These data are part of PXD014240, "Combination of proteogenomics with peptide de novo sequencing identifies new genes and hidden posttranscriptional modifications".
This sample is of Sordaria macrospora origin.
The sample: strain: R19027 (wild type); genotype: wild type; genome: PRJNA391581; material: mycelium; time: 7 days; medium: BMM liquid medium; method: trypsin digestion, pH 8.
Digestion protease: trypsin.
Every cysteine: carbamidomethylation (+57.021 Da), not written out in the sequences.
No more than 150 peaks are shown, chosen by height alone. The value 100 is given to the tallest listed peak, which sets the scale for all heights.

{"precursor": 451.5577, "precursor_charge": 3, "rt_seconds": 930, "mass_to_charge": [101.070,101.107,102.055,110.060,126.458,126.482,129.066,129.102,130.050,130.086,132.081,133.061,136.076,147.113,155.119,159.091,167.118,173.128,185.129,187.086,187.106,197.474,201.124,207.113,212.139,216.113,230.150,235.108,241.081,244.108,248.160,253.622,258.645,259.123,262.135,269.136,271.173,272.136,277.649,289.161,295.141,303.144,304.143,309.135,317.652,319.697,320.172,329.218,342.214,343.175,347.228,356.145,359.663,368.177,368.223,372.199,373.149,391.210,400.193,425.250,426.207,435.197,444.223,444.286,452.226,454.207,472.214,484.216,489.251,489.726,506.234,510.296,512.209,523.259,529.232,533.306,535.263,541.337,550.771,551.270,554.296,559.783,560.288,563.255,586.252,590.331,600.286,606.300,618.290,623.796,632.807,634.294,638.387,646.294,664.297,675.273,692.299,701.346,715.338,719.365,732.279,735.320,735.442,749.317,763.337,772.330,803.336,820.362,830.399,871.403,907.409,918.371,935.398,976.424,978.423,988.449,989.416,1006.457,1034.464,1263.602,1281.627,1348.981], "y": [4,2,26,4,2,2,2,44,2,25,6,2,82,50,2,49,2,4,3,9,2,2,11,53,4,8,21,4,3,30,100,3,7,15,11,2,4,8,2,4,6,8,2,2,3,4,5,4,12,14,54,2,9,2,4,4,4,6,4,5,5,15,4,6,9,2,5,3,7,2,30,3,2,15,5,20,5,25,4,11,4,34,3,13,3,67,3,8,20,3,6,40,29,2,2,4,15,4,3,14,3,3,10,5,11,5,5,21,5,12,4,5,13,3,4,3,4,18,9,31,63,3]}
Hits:
  AYRDQEGWVTK | very strong, 99%
Modified residues: none
Chemical formula: C60H89N17O19
Error: -0.6 ppm
Protein: Alpha-1,4 glucan phosphorylase (SMACR_09126, A0A8S8ZGG3)
Location: 842-852
Taxon: Sordaria macrospora
Order taken from the database: none
What each peak is:
| m/z | ion |
|---|---|
| 147.113 | y1 +K |
| 248.160 | y2 +T |
| 347.228 | y3 +V |
| 533.306 | y4 +W |
| 590.331 | y5 +G |
| 719.365 | y6 +E |
| 559.783 | y9^2 +RDQ |
| 1281.627 | y10 +Y |
| 235.108 | b2 +AY |
| 391.210 | b3 +R |
| 506.234 | b4 +D |
| 253.622 | b4^2 |
| 634.294 | b5 +Q |
| 317.652 | b5^2 |
| 763.337 | b6 +E |
| 820.362 | b7 +G |
| 1006.457 | b8 +W |
| 129.102 | y1-H2O |
| 130.086 | y1-NH3 |
| 230.150 | y2-H2O |
| 329.218 | y3-H2O |
| 258.645 | y4-NH3^2 |
| 830.399 | y7-NH3 |
| 550.771 | y9-H2O^2 |
| 551.270 | y9-NH3^2 |
| 1263.602 | y10-H2O |
| 632.807 | y10-NH3^2 |
| 187.106 | b3-H2O^2 |
| 309.135 | b5-NH3^2 |
| 803.336 | b7-NH3 |
| 989.416 | b8-NH3 |
| 207.113 | a2 |
| 606.300 | a5 |
| 173.128 | int. VT-CO |
| 201.124 | int. VT |
| 216.113 | int. GW-CO |
| 244.108 | int. GW |
| 272.136 | int. RD |
| 320.172 | int. YR |
| 343.175 | int. GWV |
| 373.149 | int. EGW |
| 400.193 | int. RDQ |
| 435.197 | int. YRD |
| 444.223 | int. GWVT |
| 563.255 | int. YRDQ |
| 101.070 | immonium Q |
| 101.107 | immonium K |
| 102.055 | immonium E |
| 136.076 | immonium Y |
| 159.091 | immonium W |
| 560.288 | y9^2 M+1 |
Likely interfering peptide: KAAAM[+15.9949]EPPPPSLK [z=3] - b4 342.214, b5 489.251, y5 541.337, b6 618.290, y6 638.387, y7 735.442